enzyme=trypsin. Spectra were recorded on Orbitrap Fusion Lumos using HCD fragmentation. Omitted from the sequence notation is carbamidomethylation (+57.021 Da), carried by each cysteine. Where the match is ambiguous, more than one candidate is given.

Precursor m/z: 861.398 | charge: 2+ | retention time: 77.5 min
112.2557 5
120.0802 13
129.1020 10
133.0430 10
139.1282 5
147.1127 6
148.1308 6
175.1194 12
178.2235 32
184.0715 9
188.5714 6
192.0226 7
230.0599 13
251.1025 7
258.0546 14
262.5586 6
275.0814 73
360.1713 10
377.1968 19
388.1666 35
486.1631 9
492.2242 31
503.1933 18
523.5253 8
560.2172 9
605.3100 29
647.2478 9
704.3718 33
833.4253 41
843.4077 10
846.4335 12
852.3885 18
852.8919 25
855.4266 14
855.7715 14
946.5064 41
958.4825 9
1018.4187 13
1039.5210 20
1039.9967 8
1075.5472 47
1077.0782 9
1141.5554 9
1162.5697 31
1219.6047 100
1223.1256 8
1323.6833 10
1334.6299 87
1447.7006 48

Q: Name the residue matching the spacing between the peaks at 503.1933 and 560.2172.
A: Difference 57.0239, in line with glycine (G) (residue mass 57.0215).

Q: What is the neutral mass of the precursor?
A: 1720.781 Da [(m/z − 1.00728) × 2].

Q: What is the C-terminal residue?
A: R, arginine.

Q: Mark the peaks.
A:
mz,ion
133.04,a1
175.12,y1
258.05,b2-NH3
275.08,b2
360.17,a3
377.20,y3
388.17,b3
486.16,b4-NH3
492.22,y4
503.19,b4
560.22,b5
605.31,y5
647.25,b6
704.37,y6
833.43,y7
852.39,precursor-H2O 2+
852.89,precursor-NH3 2+
946.51,y8
1018.42,b9
1075.55,y9
1219.60,y11
1334.63,y12

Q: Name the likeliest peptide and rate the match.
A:
1. CNLDGSELEVIDAMR (very high)